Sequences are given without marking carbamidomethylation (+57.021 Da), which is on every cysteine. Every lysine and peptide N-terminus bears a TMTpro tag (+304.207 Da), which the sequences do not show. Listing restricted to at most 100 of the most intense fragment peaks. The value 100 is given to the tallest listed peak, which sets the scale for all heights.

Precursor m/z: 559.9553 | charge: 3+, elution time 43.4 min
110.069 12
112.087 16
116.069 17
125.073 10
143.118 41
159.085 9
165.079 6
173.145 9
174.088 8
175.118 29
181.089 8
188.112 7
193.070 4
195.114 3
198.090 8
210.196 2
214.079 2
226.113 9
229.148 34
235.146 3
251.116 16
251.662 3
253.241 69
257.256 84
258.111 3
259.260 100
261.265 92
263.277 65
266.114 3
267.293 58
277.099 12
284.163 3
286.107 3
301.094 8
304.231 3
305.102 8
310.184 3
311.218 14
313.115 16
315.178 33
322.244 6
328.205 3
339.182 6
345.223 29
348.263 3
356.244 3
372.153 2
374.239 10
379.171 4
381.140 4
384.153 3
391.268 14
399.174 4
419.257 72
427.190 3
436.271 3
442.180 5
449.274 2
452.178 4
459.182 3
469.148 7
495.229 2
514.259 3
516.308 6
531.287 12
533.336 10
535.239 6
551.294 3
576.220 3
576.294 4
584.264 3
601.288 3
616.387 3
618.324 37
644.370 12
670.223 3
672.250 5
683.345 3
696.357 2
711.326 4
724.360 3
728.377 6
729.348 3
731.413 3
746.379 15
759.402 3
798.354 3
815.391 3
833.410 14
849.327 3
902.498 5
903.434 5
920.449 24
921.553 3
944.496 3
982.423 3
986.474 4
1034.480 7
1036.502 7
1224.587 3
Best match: NPQNSSQSADGLR
Match confidence: very strong, 99%
Modifications: only the fixed ones
Theoretical neutral mass: 1676.8403 Da
Precursor error: +2.3 ppm
Backbone bonds with an ion: 10 of 12
Organism: Cricetulus griseus
Order taken from the database: A9-D10, G11-L12
Annotation:
112.087  immonium R-NH3
175.118  y1
345.223  y3
391.268  a1
419.257  b1
427.190  int PQNS
514.259  y5-NH3
516.308  b2
531.287  y5
601.288  y6-NH3
618.324  y6
644.370  b3
728.377  y7-H2O
729.348  y7-NH3
746.379  y7
815.391  y8-H2O
833.410  y8
920.449  y9
1034.480  y10

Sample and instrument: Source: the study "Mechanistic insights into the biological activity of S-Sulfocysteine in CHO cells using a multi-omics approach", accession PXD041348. Sample organism: Cricetulus griseus. Conditions of this sample: run type: fraction series; strain: CHO-K1 GS; material: cells; extract: tryptic peptides, high pH reversed-phase fraction; fraction: fraction 1. Peptides were generated by digestion with trypsin. Spectrometer: timsTOF Pro.